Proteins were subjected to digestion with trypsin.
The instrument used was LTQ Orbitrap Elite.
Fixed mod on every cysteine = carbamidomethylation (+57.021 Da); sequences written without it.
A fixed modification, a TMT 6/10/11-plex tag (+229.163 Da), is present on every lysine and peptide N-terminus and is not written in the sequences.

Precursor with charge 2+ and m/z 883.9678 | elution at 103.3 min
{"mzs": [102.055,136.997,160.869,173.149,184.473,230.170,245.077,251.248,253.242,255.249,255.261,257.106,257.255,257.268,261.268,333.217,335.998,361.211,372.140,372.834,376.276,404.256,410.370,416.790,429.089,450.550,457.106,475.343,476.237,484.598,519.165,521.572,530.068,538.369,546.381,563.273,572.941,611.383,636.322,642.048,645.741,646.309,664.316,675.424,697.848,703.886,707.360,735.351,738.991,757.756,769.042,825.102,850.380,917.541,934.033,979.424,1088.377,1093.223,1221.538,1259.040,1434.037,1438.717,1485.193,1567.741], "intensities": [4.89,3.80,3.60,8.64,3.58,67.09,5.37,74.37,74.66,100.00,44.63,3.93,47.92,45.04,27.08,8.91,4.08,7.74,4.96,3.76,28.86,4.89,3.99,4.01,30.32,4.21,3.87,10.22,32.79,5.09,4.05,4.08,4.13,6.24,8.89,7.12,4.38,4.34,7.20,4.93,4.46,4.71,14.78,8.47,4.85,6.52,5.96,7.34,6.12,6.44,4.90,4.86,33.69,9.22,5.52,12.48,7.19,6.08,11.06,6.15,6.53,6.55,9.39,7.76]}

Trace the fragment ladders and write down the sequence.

Precursor record: m/z 883.9678 | charge 2+ | neutral mass 1765.921 Da.

y ladder, read from the C-terminal end, beginning with water plus a proton (19.018):
y1 376.276: +357.258 = K(+229.16)
y2 475.343: +99.067 = V
y3 546.381: +71.038 = A
y4 675.424: +129.043 = E
y6 917.541: +242.117 = perhaps E + L/I, or N + Q (order unknown)
The last y ion falls 849.39 short of MH+, which corresponds to an unread stretch

b series, read from the N-terminus, starting from a proton (1.007):
b1 361.211: +360.204 = M with the terminal +229.16
b2 476.237: +115.026 = D
b3 563.273: +87.036 = S
b4 664.316: +101.043 = T
b5 735.351: +71.035 = A
b6 850.380: +115.029 = tentatively D
b7 979.424: +129.044 = E
b9 1221.538: +242.114 = perhaps E + L/I, or N + Q (order unknown)
Remainder from the last b ion to MH+ minus water: 527.38 = an unread stretch

Between the cleavages of b 979.424 and y 675.424, by the precursor mass: 113.09 = L/I

What the steps support is MDSTA{115.029}ELEAVK; they leave the rest open. Any L could be I.

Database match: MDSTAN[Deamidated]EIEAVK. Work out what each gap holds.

115.029 = N[Deamidated] (calculated 115.027)
The whole peptide comes to 1765.917 Da, against 1765.921 measured.

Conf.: high, 99%
Labelled peaks: 102.06 -> imm E | 230.17 -> intact tag | 333.22 -> a1 | 361.21 -> b1 | 376.28 -> y1 | 475.34 -> y2 | 476.24 -> b2 | 546.38 -> y3 | 563.27 -> b3 | 636.32 -> a4 | 646.31 -> b4-H2O | 664.32 -> b4 | 675.42 -> y4 | 707.36 -> a5 | 735.35 -> b5 | 850.38 -> b6 | 917.54 -> y6 | 979.42 -> b7 | 1221.54 -> b9